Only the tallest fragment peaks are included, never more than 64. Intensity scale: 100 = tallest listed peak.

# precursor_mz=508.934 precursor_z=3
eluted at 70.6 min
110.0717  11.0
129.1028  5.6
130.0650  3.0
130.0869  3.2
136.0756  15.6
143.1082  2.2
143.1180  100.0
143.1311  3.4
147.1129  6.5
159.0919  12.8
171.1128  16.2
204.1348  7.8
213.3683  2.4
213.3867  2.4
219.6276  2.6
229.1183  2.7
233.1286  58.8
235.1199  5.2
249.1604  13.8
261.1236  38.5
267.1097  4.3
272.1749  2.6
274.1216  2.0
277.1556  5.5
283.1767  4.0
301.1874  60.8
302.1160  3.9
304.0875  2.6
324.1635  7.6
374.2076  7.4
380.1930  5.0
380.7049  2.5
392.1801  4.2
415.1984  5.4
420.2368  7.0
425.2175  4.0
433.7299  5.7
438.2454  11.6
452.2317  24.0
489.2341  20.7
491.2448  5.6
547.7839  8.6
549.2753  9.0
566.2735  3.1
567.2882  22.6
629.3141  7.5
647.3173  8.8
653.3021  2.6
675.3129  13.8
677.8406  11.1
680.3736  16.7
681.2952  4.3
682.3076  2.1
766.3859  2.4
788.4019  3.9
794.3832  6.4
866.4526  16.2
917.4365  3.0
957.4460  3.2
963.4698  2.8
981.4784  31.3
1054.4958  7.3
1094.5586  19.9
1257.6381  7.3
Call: GIPYLDWIEHPGK
Estimated confidence: very strong
PTMs: none
Monoisotopic mass: 1523.7773 Da
Share of listed intensity explained: 90%
Bond coverage: 11 of 12
Precursor neutral mass: 1523.780 Da
Order not fixed by the main ion series: G1-I2
Peak labels:
y(1): 147.1129
y(2): 204.1348
y(3): 301.1874
y(4): 438.2454
y(4)++: 219.6276
y(5): 567.2882
y(6): 680.3736
y(7): 866.4526
y(7)++: 433.7299
y(8): 981.4784
y(8)++: 491.2448
y(9): 1094.5586
y(9)++: 547.7839
y(10): 1257.6381
y(10)++: 629.3141
y(11)++: 677.8406
y(11)+++: 452.2317
b(2): 171.1128
y(1)-H2O: 129.1028
y(1)-NH3: 130.0869
y(3)-H2O: 283.1767
y(4)-H2O: 420.2368
y(5)-H2O: 549.2753
y(7)-NH3++: 425.2175
y(8)-H2O: 963.4698
a(2): 143.1180
int LD: 229.1183
int PY-CO: 233.1286
int HP: 235.1199
int YL-CO: 249.1604
int PY: 261.1236
int EH: 267.1097
int YL: 277.1556
int DW: 302.1160
int IPY: 374.2076
int IEH: 380.1930
int YLD: 392.1801
int LDW: 415.1984
int PYLD: 489.2341
int WIEH: 566.2735
int PYLDW: 675.3129
int PYLDWI: 788.4019
immonium H: 110.0717
immonium Y: 136.0756
immonium W: 159.0919

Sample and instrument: The specimen is from Maribacter sp. MAR_2009_72. Conditions of this sample: strain: MAR_2009_72 (DSM 29384); material: cells; medium: HaHa_100V with 0.3 g/L casamino acids; treatment: galactose; dose: 2 g/L; time: harvest at OD600 0.25. enzyme=trypsin. Fragmentation was carried out by HCD, with Q Exactive HF as the instrument.